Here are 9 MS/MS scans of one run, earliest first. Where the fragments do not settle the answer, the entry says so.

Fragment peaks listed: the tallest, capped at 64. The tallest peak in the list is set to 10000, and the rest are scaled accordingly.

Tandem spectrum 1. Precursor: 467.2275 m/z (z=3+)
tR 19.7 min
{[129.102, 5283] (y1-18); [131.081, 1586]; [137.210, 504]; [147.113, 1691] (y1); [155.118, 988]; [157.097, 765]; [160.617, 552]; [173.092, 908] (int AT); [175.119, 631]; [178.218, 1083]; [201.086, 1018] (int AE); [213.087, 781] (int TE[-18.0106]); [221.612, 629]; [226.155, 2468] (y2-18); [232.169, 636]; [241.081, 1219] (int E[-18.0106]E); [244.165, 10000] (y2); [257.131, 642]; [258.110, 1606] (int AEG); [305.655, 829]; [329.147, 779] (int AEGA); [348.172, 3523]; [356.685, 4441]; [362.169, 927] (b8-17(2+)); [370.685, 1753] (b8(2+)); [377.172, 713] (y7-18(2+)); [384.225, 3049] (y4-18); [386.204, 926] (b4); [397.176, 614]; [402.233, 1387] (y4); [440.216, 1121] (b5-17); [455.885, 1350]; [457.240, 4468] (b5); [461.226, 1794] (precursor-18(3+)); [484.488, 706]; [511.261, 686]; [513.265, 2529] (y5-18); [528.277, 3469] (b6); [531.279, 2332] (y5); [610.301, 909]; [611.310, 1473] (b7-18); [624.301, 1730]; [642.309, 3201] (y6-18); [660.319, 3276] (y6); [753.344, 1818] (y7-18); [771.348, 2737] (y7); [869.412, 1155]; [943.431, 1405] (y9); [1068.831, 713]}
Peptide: KAEGAATE[-18.0106]EEGTPK
P(correct): 55%
Other possibilities: KAEGAATEE[-18.0106]EGTPK, probability 20%; KAEGAAT[-18.0106]EEEGTPK, probability 10%
Positional isomers that this scan does not fully resolve.
Measured neutral mass: 1398.661 Da

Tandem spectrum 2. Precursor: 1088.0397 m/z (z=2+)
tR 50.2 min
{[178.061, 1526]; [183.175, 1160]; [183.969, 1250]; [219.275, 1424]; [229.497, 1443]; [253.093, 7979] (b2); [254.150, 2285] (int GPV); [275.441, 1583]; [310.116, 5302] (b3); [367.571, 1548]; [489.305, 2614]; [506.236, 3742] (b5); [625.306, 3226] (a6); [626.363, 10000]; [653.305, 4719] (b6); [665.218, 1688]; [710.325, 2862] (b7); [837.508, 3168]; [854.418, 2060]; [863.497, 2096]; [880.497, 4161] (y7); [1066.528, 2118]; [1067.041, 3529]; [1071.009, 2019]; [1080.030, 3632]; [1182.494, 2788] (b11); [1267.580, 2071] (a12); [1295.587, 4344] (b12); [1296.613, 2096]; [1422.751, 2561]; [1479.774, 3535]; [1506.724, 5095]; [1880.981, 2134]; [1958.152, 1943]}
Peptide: DHGPVFGPC[+57.0215]SQLPRHTLQ[+0.9840]K
P(correct): 90%
Precursor mass error: -2.0 ppm | Measured neutral mass: 2174.065 Da

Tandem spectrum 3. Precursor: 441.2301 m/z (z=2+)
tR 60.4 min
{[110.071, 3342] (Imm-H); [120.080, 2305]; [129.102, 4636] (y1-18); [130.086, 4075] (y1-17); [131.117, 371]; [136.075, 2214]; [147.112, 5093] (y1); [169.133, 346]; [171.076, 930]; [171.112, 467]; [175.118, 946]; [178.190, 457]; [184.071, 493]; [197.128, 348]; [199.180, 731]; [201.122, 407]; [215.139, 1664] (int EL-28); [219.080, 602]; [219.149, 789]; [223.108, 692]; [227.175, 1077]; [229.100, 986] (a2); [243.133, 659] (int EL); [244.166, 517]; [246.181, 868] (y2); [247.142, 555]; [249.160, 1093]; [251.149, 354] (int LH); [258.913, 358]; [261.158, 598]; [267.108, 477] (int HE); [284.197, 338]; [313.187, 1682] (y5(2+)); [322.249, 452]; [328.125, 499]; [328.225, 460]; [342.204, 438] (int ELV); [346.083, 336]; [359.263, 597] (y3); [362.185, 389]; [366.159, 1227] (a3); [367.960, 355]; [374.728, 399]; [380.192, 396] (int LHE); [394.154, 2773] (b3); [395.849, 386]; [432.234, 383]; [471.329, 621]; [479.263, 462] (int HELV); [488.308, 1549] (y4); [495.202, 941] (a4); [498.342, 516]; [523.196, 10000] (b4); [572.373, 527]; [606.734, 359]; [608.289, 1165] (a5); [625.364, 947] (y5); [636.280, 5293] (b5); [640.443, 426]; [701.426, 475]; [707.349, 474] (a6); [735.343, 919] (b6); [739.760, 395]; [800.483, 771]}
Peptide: C[+39.9949]LHELVK
P(correct): 75%
Other possibilities: none of these, probability 25%
Measured neutral mass: 880.446 Da

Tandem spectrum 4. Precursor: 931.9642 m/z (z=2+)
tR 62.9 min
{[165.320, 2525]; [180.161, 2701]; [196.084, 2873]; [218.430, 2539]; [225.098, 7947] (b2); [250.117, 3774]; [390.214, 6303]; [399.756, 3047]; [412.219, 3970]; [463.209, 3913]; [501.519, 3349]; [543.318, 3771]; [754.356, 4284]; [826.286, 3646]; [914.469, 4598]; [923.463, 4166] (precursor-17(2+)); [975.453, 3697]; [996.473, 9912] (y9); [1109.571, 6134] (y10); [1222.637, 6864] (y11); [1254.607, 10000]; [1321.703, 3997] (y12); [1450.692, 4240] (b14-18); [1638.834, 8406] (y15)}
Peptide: HSSTEVLLSVTGEQYGR
P(correct): 90%
Precursor mass error: -1.7 ppm | Measured neutral mass: 1861.914 Da

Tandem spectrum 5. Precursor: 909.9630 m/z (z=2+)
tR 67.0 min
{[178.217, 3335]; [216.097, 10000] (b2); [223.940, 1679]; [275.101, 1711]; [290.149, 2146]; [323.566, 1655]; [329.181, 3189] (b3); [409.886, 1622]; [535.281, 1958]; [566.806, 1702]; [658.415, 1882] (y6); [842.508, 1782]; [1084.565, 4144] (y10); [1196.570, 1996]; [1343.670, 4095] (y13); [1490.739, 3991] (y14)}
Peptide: SQIFSTASD[-18.0106]NQPTVTIK
P(correct): 30%
Other possibilities: SQIFSTAS[-18.0106]DNQPTVTIK, probability 5%; none of these, probability 65%
Positional isomers that this scan does not fully resolve.
Measured neutral mass: 1817.911 Da

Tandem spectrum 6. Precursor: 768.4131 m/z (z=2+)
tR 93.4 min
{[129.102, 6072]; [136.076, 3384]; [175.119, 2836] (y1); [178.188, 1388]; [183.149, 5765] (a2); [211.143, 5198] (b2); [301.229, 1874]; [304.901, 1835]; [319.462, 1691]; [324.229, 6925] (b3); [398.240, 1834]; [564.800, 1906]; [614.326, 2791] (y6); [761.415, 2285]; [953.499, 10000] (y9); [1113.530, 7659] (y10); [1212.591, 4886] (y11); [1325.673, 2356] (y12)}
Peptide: PLLVC[+57.0215]PLEGPEGVR
P(correct): 90%
Precursor mass error: -4.0 ppm | Measured neutral mass: 1534.812 Da

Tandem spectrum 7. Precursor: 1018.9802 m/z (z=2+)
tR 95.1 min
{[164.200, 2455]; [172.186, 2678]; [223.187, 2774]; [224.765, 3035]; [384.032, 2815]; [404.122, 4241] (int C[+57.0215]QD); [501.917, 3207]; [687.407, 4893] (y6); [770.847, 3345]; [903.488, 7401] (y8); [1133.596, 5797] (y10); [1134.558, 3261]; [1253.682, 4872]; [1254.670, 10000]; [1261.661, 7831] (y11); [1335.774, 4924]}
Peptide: VC[+57.0215]QDC[+57.0215]IQMVTDIQTAVR
P(correct): 90%
Precursor mass error: -1.5 ppm | Measured neutral mass: 2035.946 Da

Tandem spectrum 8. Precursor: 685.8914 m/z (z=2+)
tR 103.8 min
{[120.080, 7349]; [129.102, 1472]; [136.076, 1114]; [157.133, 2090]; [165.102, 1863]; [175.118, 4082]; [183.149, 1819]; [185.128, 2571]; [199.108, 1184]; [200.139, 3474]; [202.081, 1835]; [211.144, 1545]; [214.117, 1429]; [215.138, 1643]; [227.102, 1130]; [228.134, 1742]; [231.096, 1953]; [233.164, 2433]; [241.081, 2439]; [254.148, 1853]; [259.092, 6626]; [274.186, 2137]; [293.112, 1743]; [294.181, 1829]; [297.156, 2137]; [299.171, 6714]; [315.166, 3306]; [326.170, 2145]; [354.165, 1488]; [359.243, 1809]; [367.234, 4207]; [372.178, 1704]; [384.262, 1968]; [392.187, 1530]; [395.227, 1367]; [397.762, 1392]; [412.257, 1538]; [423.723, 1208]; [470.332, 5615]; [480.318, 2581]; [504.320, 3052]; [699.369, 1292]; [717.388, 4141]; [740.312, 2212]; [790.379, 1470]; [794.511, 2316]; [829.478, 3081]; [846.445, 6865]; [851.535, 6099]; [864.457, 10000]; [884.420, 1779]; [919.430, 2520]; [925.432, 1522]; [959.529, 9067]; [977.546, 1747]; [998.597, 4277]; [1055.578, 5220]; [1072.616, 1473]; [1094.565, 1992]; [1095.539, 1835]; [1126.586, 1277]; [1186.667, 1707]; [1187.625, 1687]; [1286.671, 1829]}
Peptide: not identified
Measured neutral mass: 1369.768 Da

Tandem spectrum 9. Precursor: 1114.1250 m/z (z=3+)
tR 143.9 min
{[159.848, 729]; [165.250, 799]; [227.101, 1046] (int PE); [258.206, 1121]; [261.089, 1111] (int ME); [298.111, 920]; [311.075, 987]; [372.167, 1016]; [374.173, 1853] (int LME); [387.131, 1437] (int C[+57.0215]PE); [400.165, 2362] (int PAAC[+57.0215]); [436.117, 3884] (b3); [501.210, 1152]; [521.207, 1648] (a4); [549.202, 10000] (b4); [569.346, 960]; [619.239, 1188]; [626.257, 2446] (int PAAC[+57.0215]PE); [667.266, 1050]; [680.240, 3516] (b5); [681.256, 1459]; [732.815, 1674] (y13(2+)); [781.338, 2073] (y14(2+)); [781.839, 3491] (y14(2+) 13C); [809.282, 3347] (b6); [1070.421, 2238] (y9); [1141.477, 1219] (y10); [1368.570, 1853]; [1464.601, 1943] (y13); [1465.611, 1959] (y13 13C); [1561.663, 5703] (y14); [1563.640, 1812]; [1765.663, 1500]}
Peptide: C[+39.9949]EYLMELMTPAAC[+57.0215]PEPPPEAPTEDDHDEL
P(correct): 40%
Other possibilities: none of these, probability 60%
Measured neutral mass: 3339.353 Da

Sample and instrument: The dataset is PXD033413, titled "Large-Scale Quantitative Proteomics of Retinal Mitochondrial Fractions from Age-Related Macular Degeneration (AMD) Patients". Biological source: Homo sapiens. Experimental condition: material: retinal pigment epithelium, organelle-enriched fraction; clinical group: no AMD (Minnesota Grading System stage 1). Cleavage enzyme: trypsin. Run on Orbitrap Fusion Lumos.